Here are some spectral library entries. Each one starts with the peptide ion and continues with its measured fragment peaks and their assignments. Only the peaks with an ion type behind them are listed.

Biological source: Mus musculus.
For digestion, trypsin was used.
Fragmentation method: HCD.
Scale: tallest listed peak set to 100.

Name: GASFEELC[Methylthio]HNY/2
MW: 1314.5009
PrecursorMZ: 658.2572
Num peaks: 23
101.071 35 a2
102.055 12 imm. E
110.072 22 imm. H
120.081 100 imm. F
129.066 32 b2
136.076 33 imm. Y
198.087 17 b3-H2O
207.113 67 internal SF-CO
216.098 34 b3
235.107 24 internal SF
249.123 14 internal FE-CO
252.109 12 internal HN
277.118 13 internal FE
287.063 16 internal C[Methylthio]H
433.183 33 y3
582.180 26 y4
695.264 21 y5
806.295 11 y6-H2O
824.307 39 y6
935.342 16 y7-H2O
936.331 11 y7-NH3
953.348 50 y7
1100.416 14 y8
Posterior probability: 99%

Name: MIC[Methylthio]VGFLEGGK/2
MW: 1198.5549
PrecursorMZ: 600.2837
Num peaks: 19
84.045 7 imm. E-H2O
86.097 41 imm. L/I
104.053 18 imm. M
120.081 14 imm. F
129.102 7 y1-H2O
147.113 5 y1
205.097 3 internal GF
217.137 100 a2
245.132 25 b2
261.155 12 y3
372.188 3 y4-H2O
390.198 11 y4
394.128 8 b3
503.281 7 y5
650.349 5 y6
707.373 29 y7
806.441 11 y8
955.438 48 y9
1068.523 3 y10
Posterior probability: 99%

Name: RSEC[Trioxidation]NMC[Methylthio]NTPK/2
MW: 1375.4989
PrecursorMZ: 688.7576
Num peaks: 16
147.113 14 y1
216.098 30 internal NT
226.155 12 y2-H2O
244.141 28 b2
244.165 100 y2
345.188 11 a3
345.214 33 y3
373.183 44 b3
459.256 20 y4
524.177 10 b4
608.252 36 y5
621.192 12 b5-NH3
638.220 37 b5
739.294 27 y6
752.233 10 b6-NH3
853.335 27 y7
Posterior probability: 90%